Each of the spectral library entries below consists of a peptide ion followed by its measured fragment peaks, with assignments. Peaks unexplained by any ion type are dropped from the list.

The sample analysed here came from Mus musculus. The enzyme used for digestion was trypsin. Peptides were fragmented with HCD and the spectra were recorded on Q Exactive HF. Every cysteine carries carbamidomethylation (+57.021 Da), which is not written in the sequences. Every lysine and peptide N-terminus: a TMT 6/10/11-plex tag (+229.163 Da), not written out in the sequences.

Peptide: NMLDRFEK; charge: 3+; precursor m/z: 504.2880
[120.08,485] <imm(F)>, [230.17,999] <cleaved tag>, [316.22,57] <a1>,
[344.21,334] <b1>, [376.28,378] <y1>, [404.75,48] <y4 2+>,
[447.26,70] <a2>, [475.25,379] <b2>, [487.31,48] <y2-H2O>,
[588.34,114] <b3>, [652.39,160] <y3>, [703.36,249] <b4>,
[842.44,55] <b5-NH3>
Confidence: secure, 99%